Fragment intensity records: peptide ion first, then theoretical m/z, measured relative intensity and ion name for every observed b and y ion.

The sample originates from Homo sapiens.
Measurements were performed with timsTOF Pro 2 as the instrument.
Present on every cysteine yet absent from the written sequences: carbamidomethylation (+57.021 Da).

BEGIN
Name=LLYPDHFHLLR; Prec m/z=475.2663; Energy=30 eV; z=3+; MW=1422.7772
|m/z|intensità|assegnazione|
|---|---|---|
|227.175|0.162|b_2|
|269.677|0.191|y_4^2+|
|288.203|0.178|y_2|
|343.211|0.039|y_5^2+|
|401.287|0.242|y_3|
|411.740|0.396|y_6^2+|
|469.254|0.217|y_7^2+|
|487.292|0.136|b_4|
|517.780|0.763|y_8^2+|
|538.346|0.518|y_4|
|568.798|0.145|b_9^2+|
|599.312|0.358|y_9^2+|
|625.340|0.124|b_10^2+|
|655.854|0.114|y_10^2+|
|685.414|1.000|y_5|
|822.473|0.160|y_6|
|886.446|0.165|b_7|
|937.500|0.225|y_7|
|1023.505|0.155|b_8|
|1034.553|0.297|y_8|
END

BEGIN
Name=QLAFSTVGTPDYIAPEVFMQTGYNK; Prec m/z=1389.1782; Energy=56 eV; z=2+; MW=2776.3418
|m/z|intensità|assegnazione|
|---|---|---|
|481.241|1.000|y_4|
|582.288|0.689|y_5|
|648.335|0.629|b_6|
|747.404|0.509|b_7|
|841.387|0.664|y_7|
|905.473|0.474|b_9|
|1313.620|0.569|y_11|
|1384.657|0.414|y_12|
|1464.737|0.336|b_14|
|1497.741|0.474|y_13|
END

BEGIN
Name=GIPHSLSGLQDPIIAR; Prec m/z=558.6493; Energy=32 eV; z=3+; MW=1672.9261
|m/z|intensità|assegnazione|
|---|---|---|
|285.192|0.545|y_5^2+|
|359.240|0.301|y_3|
|472.324|0.608|y_4|
|492.257|0.539|b_5|
|569.377|0.860|y_5|
|635.362|0.510|y_12^2+|
|684.404|0.308|y_6|
|692.373|0.678|b_7|
|749.394|0.482|b_8|
|750.414|0.406|b_15^2+|
|752.418|1.000|y_14^2+|
|812.462|0.350|y_7|
|862.478|0.623|b_9|
|990.537|0.357|b_10|
|1105.564|0.357|b_11|
END

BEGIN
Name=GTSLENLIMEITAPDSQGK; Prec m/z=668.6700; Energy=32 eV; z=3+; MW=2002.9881
|m/z|intensità|assegnazione|
|---|---|---|
|316.156|0.525|y_6^2+|
|351.674|0.699|y_7^2+|
|419.225|0.443|y_4|
|488.235|0.215|b_5|
|534.252|0.575|y_5|
|602.278|0.534|b_6|
|631.305|1.000|y_6|
|645.324|0.324|y_12^2+|
|701.866|0.333|y_13^2+|
|702.342|0.461|y_7|
|715.362|0.356|b_7|
|803.389|0.954|y_8|
|828.446|0.233|b_8|
|916.473|0.667|y_9|
|959.487|0.173|b_9|
|973.991|0.301|y_18^2+|
|1045.516|0.425|y_10|
|1088.529|0.269|b_10|
|1176.557|0.224|y_11|
|1302.661|0.205|b_12|
END